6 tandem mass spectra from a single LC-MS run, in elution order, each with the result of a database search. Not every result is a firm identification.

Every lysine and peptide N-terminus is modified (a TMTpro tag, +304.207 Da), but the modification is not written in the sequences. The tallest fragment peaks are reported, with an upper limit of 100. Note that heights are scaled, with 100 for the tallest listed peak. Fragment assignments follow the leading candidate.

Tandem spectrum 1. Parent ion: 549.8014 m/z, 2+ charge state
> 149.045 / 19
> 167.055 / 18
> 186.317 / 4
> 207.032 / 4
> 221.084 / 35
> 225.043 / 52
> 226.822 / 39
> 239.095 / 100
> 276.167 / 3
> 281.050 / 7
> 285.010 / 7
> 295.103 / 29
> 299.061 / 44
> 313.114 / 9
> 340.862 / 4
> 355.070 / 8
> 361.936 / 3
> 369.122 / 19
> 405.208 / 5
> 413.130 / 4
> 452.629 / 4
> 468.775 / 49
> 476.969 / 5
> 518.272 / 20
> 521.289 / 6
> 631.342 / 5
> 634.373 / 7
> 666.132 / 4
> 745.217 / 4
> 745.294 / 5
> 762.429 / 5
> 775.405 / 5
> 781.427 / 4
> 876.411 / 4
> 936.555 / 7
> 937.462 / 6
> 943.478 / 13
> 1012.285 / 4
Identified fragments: none
Proposed sequence: unknown

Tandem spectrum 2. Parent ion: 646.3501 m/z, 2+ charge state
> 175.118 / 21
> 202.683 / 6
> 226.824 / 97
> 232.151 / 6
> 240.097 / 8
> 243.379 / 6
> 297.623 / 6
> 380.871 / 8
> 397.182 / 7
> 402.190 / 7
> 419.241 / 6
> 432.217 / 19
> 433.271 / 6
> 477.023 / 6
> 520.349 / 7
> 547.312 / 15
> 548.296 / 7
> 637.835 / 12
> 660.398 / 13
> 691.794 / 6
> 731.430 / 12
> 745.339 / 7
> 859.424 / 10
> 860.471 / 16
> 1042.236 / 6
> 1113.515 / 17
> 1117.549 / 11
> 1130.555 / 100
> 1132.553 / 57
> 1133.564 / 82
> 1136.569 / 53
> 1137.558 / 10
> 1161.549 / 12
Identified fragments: y1 175.12; y3 432.22; b1 433.27; b2 547.31; precursor-17^2 637.84; b4 731.43; y7 859.42; b5 860.47
Proposed sequence: QNALEEQR (0.70); or another sequence or form (0.30)

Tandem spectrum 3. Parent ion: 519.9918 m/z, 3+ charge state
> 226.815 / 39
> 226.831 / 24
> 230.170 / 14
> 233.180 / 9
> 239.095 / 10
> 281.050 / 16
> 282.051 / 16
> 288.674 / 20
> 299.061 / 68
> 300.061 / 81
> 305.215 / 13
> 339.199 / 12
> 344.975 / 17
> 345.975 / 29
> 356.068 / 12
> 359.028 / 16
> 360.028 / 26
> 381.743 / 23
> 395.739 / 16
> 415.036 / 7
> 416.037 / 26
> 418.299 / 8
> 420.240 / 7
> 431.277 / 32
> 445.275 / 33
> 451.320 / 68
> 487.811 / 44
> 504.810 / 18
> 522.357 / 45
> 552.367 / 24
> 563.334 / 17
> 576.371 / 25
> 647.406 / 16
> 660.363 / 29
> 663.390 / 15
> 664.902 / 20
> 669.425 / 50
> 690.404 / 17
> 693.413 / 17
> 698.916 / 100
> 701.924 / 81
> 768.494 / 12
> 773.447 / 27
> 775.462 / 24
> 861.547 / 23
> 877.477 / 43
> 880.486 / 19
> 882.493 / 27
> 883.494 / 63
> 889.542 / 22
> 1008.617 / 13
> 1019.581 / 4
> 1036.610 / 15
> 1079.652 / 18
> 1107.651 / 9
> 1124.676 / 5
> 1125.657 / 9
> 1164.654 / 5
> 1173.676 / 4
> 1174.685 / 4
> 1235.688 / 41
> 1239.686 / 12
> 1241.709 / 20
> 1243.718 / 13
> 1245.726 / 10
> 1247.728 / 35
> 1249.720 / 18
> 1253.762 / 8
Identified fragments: b2^2 288.67; intact tag 305.22; b3^2 339.20; b4^2 395.74; b5^2 445.28; y1 451.32; y2 522.36; b3-17 660.36; y3 669.43; y4 768.49; b4-17 773.45; a5 861.55; b5 889.54; a6 1008.62; b6-17 1019.58; b6 1036.61; y7-18 1079.65; b7 1107.65
Proposed sequence: RDTLVFAK (0.90)
Modifications: only the fixed ones; Formula: C59[13C]14H122N14[15N]4O18; Monoisotopic mass: 1556.9536 Da; Backbone bonds with an ion: 6 of 7

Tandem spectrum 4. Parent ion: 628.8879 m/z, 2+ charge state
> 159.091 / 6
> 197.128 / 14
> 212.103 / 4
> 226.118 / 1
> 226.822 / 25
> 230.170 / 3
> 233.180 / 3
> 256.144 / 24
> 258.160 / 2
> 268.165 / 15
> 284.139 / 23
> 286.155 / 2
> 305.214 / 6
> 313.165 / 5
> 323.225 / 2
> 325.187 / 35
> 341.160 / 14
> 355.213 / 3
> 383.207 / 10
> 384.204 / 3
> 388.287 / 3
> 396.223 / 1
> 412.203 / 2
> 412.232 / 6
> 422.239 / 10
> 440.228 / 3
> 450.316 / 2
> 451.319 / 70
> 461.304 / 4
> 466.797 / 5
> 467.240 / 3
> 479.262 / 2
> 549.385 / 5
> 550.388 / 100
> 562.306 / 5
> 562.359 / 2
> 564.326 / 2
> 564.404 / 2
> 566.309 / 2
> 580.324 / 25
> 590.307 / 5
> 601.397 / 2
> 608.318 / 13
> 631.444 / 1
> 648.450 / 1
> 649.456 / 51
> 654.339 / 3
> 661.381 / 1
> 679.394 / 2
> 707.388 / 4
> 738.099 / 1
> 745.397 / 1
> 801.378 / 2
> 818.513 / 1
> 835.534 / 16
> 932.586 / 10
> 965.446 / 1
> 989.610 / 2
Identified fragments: none
Proposed sequence: no peptide assigned

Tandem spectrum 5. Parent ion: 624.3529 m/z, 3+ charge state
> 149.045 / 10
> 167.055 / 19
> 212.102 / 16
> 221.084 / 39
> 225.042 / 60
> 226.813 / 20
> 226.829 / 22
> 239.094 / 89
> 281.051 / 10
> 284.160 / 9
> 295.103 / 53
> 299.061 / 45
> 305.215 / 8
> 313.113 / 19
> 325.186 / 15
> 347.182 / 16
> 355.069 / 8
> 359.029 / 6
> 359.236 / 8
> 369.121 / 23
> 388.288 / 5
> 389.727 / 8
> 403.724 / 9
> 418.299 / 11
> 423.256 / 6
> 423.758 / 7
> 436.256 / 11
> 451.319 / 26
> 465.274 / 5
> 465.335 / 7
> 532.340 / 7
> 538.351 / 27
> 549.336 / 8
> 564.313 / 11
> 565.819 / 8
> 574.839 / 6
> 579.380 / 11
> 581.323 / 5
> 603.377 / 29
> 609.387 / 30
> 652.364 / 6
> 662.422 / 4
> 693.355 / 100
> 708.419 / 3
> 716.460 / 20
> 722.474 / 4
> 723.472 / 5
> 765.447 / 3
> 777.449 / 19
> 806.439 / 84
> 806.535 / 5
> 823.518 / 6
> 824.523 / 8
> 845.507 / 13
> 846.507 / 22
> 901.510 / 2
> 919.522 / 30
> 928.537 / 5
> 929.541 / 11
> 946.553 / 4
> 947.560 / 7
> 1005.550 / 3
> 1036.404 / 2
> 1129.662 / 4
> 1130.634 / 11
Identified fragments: none
Proposed sequence: unassigned
Part of the spectrum fits: INALETVTIASK, 3+, precursor 623.38. Ions: y1 451.32; b2 532.34; y2 538.35; b3 603.38; y3 609.39; b4 716.46; y4 722.47; y5 823.52; b5 845.51; b6 946.55

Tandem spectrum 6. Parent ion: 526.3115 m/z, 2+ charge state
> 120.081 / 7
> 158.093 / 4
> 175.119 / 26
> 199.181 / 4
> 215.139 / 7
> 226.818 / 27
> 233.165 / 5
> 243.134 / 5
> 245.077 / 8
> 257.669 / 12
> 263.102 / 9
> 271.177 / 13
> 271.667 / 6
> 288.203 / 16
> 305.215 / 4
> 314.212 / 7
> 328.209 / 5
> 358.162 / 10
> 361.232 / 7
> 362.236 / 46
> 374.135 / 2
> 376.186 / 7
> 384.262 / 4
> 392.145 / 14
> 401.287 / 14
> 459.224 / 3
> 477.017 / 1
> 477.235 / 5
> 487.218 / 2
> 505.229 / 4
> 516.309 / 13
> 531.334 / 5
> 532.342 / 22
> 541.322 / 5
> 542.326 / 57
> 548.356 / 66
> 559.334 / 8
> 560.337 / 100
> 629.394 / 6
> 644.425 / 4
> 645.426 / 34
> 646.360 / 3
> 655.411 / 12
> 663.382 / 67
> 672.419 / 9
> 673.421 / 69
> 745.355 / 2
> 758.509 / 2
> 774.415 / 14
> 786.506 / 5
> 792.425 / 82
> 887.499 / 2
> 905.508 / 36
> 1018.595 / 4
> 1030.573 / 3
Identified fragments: none
Proposed sequence: none found
Part of the spectrum fits: GPTLLEDFILR, 3+, precursor 526.65. Ions: y1 175.12; y2 288.20; y3 401.29; y4 548.36; b3 560.34; y5 663.38; b4 673.42; b5 786.51; y6 792.43; y7 905.51; y8 1018.60; b7 1030.57

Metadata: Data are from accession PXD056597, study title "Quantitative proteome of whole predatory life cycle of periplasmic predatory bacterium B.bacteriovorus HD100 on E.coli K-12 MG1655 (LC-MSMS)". organism=Bdellovibrio bacteriovorus HD100. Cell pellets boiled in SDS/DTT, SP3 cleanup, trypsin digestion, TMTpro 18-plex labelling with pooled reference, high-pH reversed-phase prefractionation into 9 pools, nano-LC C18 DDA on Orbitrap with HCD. Sample conditions: strain: HD100 and K-12 MG1655; material: cell pellet; genotype: wild type; medium: Ca/HEPES buffer. The proteins underwent trypsin digestion. Mass spectrometer used: Orbitrap Fusion Lumos.